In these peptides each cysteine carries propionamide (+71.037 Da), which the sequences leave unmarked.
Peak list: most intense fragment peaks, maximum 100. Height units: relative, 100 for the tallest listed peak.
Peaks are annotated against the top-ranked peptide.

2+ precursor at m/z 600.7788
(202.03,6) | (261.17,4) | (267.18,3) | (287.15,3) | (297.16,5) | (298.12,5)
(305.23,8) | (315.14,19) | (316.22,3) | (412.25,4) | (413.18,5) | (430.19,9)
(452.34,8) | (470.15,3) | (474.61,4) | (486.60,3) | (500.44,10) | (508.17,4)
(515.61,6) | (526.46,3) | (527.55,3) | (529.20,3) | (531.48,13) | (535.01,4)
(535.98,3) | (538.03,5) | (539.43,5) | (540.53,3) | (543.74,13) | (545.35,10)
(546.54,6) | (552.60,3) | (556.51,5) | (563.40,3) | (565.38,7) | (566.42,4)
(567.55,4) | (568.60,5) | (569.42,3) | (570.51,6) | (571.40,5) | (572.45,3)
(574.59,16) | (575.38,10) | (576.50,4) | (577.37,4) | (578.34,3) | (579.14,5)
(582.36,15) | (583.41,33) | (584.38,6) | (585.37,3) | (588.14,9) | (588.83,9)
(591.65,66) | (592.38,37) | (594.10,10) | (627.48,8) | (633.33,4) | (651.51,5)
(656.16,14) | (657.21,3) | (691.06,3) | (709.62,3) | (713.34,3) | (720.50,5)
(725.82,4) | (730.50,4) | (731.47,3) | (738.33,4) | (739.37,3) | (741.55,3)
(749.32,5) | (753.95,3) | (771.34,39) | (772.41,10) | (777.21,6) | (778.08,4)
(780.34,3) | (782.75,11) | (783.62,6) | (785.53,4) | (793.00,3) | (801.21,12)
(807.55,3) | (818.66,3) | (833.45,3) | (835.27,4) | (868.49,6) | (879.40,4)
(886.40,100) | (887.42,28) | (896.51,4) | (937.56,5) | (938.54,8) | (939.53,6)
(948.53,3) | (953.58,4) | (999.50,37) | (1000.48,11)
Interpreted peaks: 886.40 [y8] | 591.65 [precursor-H2O^2] | 771.34 [y7] | 999.50 [y9] | 887.42 [y8 13C] | 315.14 [b3] | 582.36 [y5-NH3] | 543.74 [y10^2] | 1000.48 [y9 13C] | 500.44 [y9^2] | 545.35 [b5] | 772.41 [y7 13C] | 430.19 [b4] | 305.23 [y3] | 452.34 [y4] | 202.03 [b2] | 297.16 [b3-H2O] | 413.18 [b4-NH3] | 749.32 [b7] | 879.40 [b8-NH3] | 412.25 [b4-H2O]
Peptide matches: {"NSLDN(deam)GFFSAK": "high"}
Modified residues: deamidation on N5
Chemical formula: C53H77N13O19
Precursor error: -2.3 ppm
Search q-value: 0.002
Measured neutral mass: 1199.543 Da

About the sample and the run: The sample: run type: fraction series; organism: Methanosaeta and Candidatus Velamenicoccus archaeovorus (enrichment culture); material: cells; medium: methanogenic medium with limonene as carbon source; fraction: gel slice 01. For digestion, trypsin was used. Note that the data were acquired on LTQ Orbitrap Velos with CID fragmentation. Expect fragment mass errors of up to 0.5 m/z.